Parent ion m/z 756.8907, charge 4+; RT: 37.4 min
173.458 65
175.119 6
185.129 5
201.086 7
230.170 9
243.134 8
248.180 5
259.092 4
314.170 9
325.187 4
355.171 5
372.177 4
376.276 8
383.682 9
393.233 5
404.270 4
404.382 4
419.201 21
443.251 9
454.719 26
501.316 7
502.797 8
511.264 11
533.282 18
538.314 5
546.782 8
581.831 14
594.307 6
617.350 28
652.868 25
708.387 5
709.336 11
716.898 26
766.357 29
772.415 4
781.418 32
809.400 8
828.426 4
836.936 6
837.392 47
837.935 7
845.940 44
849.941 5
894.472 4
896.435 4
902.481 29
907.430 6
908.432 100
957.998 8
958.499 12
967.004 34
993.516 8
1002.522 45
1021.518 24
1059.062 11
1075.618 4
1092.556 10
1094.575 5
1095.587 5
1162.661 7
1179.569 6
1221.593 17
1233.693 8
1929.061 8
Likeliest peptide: (tmt)-YSNDGAALAELEEQAASANK(tmt)PNFR
Confidence: 0.99
Other possibilities: -
Modifications: a TMT 6/10/11-plex tag on the N-terminus and a TMT 6/10/11-plex tag on K20
Molecular formula: C125[13C]8H208N34[15N]2O44
Matched intensity: 77%
Bonds covered: 19 of 23
Source protein: A-kinase anchor protein 4 (AKAP4, Q5JQC9)
Protein positions: 714-737
Species: Homo sapiens
Fragment annotation:
y1: 175.12
int AL: 185.13
int AE: 201.09
whole tag: 230.17
int EL: 243.13
int EE: 259.09
int LAE: 314.17
int ELE: 372.18
b1: 393.23
y3-NH3: 419.20
y6(2+): 502.80
y4: 533.28
y7(2+): 538.31
y8(2+): 581.83
b3: 594.31
y9(2+): 617.35
y10(2+): 652.87
y11-NH3(2+): 708.39
b4: 709.34
y11(2+): 716.90
b5: 766.36
y12-H2O(2+): 772.42
y12(2+): 781.42
a6: 809.40
y13-H2O(2+): 836.94
b6: 837.39
y13(2+): 845.94
y14(2+): 902.48
b7: 908.43
y15-H2O(2+): 958.00
y15-NH3(2+): 958.50
y15(2+): 967.00
y16-H2O(2+): 993.52
y16(2+): 1002.52
b8: 1021.52
y17(2+): 1059.06
y7: 1075.62
b9: 1092.56
y18(2+): 1094.58
y8: 1162.66
b10: 1221.59
y9: 1233.69

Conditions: organism=Homo sapiens. Experimental condition: material: sperm from semen; clinical group: normal. The proteins underwent trypsin digestion. Spectra were acquired by HCD fragmentation; the instrument was Orbitrap Fusion.